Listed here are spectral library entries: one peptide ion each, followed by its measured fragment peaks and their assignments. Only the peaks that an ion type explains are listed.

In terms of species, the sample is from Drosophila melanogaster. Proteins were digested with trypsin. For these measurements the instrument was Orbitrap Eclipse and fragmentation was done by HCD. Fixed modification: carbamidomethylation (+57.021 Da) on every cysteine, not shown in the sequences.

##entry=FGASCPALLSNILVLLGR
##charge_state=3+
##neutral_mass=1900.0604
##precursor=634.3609
169.097;84 "internal PA"
173.128;62 "internal LS-CO"
175.119;72 "y1+"
177.103;55 "a2+"
185.164;100 "internal LV-CO"
199.180;122 "internal LL-CO"
200.139;94 "internal NI-CO"
201.123;125 "internal LS"
202.082;66 "internal SN"
205.097;115 "b2+"
213.159;124 "internal LV"
227.175;75 "internal LL"
228.134;51 "internal NI"
232.140;155 "y2+"
276.134;65 "b3+"
315.166;57 "internal LSN"
328.198;50 "y3-NH3+"
345.224;189 "y3+"
458.308;439 "y4+"
523.195;99 "b5+"
557.376;791 "y5+"
670.460;999 "y6+"
673.269;68 "b7-H2O+"
691.285;186 "b7+"
783.542;97 "y7+"
786.358;78 "b8-H2O+"
804.368;262 "b8+"
897.585;123 "y8+"
917.450;103 "b9+"
984.615;245 "y9+"
986.473;67 "b10-H2O+"
1118.528;150 "b11+"
1231.613;64 "b12+"
Conf.: 99%

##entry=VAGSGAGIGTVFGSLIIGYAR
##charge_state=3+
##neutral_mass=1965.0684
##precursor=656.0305
171.112;136 "b2+"
173.128;85 "internal TV-CO"
175.118;174 "y1+"
199.180;114 "internal LI-CO"
201.123;91 "internal TV"
227.175;59 "internal LI"
228.133;86 "b3+"
229.129;47 "y2-NH3+"
240.135;53 "internal GTV-H2O"
246.156;50 "y2+"
258.144;53 "internal GTV"
274.119;146 "internal FGS-H2O"
292.129;72 "internal FGS"
409.219;155 "y3+"
425.212;61 "b6-H2O+"
466.240;856 "y4+"
579.324;999 "y5+"
595.320;116 "b8-H2O+"
613.329;85 "b8+"
692.408;746 "y6+"
753.387;245 "b10-H2O+"
771.396;100 "b10+"
805.492;162 "y7+"
852.457;207 "b11-H2O+"
870.466;205 "b11+"
892.522;185 "y8+"
949.544;448 "y9+"
999.526;64 "b12-H2O+"
1078.608;58 "y10-H2O+"
1096.612;403 "y10+"
1143.578;232 "b14-H2O+"
1161.591;55 "b14+"
1195.686;70 "y11+"
1256.655;60 "b15-H2O+"
1274.671;46 "b15+"
1353.748;59 "y13+"
Conf.: 99%

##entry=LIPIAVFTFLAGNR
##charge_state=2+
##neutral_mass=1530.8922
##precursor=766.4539
143.118;73 "internal AV-CO"
171.113;57 "internal AV"
175.119;99 "y1+"
183.149;573 "internal IP-CO"
185.128;43 "internal IA"
199.180;249 "a2+"
211.144;324 "internal IP"
227.175;90 "b2+"
282.182;516 "internal PIA"
346.182;74 "y3+"
381.250;192 "internal PIAV"
395.265;34 "internal IPIA"
417.220;129 "y4+"
528.318;47 "internal PIAVF"
530.304;123 "y5+"
653.368;128 "y12++"
677.372;212 "y6+"
778.420;384 "y7+"
908.468;34 "y8-NH3+"
925.487;859 "y8+"
1024.555;460 "y9+"
1095.592;999 "y10+"
1208.676;154 "y11+"
1305.728;455 "y12+"
Conf.: 99%